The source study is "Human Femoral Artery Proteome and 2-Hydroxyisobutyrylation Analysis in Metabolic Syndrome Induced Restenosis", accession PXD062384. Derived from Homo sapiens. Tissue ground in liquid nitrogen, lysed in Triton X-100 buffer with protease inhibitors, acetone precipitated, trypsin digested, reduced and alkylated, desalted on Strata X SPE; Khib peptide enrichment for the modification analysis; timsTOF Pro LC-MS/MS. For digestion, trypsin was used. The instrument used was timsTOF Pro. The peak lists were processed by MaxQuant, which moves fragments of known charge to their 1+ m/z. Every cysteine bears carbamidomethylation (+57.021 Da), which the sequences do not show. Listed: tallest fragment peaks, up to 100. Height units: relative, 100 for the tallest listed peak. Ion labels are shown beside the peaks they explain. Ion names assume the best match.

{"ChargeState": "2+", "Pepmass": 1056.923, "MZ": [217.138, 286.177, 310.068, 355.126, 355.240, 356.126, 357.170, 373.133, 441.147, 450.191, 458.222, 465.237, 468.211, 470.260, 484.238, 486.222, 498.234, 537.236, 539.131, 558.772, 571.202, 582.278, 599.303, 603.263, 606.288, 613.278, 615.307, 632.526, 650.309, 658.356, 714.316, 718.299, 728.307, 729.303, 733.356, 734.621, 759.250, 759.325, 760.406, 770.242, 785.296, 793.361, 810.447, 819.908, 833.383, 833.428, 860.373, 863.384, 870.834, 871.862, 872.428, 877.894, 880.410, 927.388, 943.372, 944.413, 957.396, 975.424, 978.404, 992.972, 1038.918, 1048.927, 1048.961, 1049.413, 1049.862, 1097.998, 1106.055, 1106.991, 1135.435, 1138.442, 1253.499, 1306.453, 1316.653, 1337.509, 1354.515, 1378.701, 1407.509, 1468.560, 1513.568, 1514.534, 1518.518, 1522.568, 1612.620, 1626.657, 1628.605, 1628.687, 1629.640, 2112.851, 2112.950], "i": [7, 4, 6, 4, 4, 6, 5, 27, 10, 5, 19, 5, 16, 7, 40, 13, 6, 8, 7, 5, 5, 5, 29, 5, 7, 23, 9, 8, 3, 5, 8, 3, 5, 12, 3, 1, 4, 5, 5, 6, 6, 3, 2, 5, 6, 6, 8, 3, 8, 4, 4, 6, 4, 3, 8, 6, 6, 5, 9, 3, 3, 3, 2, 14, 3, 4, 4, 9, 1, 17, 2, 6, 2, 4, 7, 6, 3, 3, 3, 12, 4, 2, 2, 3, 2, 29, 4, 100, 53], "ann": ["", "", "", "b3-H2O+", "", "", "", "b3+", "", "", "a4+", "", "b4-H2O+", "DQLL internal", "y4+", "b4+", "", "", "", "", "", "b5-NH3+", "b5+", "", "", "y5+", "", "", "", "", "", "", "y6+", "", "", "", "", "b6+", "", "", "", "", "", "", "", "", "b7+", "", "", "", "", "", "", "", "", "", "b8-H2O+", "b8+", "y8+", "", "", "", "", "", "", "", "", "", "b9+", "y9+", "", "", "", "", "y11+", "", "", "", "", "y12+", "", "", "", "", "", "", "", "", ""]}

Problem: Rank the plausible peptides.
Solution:
1. EDQLLCTDCYSN(+0.98)EYSSK: very strong

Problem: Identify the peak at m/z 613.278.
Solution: Identity of m/z 613.278: y5+ - the last 5 residues (EYSSK), charge 1+.

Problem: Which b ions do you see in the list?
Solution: b3, b4, b5, b6, b7, b8 and b9.